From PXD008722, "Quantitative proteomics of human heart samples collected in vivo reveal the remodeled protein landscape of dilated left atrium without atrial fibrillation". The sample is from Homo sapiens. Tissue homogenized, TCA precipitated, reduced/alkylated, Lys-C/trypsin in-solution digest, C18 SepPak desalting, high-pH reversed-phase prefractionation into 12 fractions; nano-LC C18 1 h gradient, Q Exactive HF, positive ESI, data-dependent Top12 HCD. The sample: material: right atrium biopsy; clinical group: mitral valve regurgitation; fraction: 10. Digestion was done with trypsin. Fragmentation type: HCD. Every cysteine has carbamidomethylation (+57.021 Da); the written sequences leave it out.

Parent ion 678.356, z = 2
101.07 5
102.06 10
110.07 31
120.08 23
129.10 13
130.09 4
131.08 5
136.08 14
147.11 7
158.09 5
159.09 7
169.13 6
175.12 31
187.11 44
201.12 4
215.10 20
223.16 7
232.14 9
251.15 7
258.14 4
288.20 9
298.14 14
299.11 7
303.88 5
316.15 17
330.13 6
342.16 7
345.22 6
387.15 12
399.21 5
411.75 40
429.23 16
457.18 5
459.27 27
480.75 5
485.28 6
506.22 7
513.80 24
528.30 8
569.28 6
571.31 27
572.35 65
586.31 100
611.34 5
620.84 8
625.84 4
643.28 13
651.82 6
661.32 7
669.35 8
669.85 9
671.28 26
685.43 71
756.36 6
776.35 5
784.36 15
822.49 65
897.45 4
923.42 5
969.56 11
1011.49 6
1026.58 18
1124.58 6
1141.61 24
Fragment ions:
175.12	y1
232.14	y2
345.22	y3
459.27	y4
572.35	y5
685.43	y6
822.49	y7
411.75	y7 2+
969.56	y8
485.28	y8 2+
1026.58	y9
513.80	y9 2+
1141.61	y10
571.31	y10 2+
620.84	y11 2+
215.10	b2
330.13	b3
387.15	b4
671.28	b6
784.36	b7
897.45	b8
1011.49	b9
1124.58	b10
158.09	y1-NH3
187.11	a2
643.28	a6
756.36	a7
669.35	parent-H2O 2+
669.85	parent-NH3 2+
223.16	HI-CO internal
251.15	HI internal
342.16	GFH internal
457.18	DGFH internal
110.07	immonium H
120.08	immonium F
Assignment: DVDGFHIINIGR 0.99
Modified residues: none | Elemental formula: C60H94N18O18 | Theoretical neutral mass: 1354.6993 Da | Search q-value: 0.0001 | Protein match: Bifunctional methylenetetrahydrofolate dehydrogenase/cyclohydrolase 2, mitochondrial (MTHFD2L, Q9H903) | Species: Homo sapiens | Order taken from the database: none